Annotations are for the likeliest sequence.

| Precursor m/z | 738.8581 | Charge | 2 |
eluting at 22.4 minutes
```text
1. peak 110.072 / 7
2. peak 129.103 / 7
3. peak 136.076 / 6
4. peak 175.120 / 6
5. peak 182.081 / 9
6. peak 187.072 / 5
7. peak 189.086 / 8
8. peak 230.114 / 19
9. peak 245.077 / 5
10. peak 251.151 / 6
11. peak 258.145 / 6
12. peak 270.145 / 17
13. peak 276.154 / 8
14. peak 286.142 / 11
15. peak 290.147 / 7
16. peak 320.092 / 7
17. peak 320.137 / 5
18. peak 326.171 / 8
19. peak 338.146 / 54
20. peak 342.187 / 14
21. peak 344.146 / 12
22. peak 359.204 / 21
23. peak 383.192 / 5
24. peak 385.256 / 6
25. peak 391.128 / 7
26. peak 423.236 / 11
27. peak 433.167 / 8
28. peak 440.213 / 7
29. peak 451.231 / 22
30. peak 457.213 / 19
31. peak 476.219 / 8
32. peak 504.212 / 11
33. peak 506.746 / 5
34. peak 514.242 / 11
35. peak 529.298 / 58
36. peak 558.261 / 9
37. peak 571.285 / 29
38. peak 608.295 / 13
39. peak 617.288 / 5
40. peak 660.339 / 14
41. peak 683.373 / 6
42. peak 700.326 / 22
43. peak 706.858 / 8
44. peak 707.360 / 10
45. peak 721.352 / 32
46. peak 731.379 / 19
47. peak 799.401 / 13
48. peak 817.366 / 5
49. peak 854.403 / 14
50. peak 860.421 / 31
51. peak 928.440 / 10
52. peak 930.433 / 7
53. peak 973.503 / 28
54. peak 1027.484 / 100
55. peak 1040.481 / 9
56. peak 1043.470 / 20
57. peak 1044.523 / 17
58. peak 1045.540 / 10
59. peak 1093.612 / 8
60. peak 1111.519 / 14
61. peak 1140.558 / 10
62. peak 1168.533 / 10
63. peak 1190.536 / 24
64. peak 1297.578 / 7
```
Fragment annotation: 276.154 y2; 529.298 y5; 660.339 y6; 731.379 y7; 860.421 y8; 973.503 y9; 1044.523 y10; 286.142 b3; 433.167 b4; 504.212 b5; 617.288 b6; 817.366 b8; 129.103 y1-H2O; 440.213 b5-CH4SO; 258.145 a3; 476.219 a5; 706.858 p-CH4SO 2+; 320.092 internal-GDM[Oxidation]; 383.192 internal-PGVE; 391.128 internal-GDM[Oxidation]A; 707.360 p-CH4SO 2+ M+1
ID: LGDM[Oxidation]ALEAMPGVEK (near certain)
Elemental formula: C62H105N15O22S2 | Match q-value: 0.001 | Observed mass: 1475.702 Da | Order taken from the database: L1-D3, P10-V12, E13-K14

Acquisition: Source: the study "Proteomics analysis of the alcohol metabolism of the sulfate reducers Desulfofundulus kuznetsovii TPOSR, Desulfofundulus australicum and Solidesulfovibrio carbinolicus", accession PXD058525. The sample: organism: Desulfofundulus kuznetsovii; strain: TPOSR; material: cells; genotype: wild type; treatment: electron donor: butanol; dose: 5 mM; medium: sulfate basal medium with cobalt and vitamin B12; time: mid-exponential phase; setting: 55 °C. Proteins were proteolysed with trypsin. Spectra from Orbitrap Exploris 480, fragmentation method HCD.